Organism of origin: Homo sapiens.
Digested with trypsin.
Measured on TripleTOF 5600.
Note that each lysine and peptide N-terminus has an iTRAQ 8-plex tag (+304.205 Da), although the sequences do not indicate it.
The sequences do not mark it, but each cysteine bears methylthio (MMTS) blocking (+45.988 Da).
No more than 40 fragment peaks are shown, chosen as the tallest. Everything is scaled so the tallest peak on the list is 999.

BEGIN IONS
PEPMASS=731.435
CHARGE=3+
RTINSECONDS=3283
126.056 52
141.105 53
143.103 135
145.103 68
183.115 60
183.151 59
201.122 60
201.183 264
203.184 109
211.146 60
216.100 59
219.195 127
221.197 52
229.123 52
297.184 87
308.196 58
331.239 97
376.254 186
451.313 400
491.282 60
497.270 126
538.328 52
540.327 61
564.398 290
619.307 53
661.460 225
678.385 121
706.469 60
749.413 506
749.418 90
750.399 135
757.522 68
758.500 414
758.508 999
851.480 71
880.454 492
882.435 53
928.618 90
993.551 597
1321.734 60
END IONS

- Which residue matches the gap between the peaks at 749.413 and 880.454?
  It works out to 131.041, which fits methionine (M) (residue mass 131.040).

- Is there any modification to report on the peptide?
  Negative.

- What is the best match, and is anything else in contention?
  ASTNAMLISAGLPPLK
Certainty: very strong

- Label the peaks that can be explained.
  m/z 183.115: internal IS-H2O
m/z 183.151: internal LP-CO
m/z 201.122: internal IS
m/z 211.146: internal LP
m/z 216.100: internal TN
m/z 308.196: internal LPP
m/z 376.254: b1
m/z 451.313: y1
m/z 564.398: y2
m/z 661.460: y3
m/z 678.385: b4
m/z 749.413: b5
m/z 758.508: y4
m/z 880.454: b6
m/z 928.618: y6
m/z 993.551: b7
m/z 1321.734: b11

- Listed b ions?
  b1, b4, b5, b6, b7 and b11.

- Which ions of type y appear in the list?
  y1, y2, y3, y4 and y6.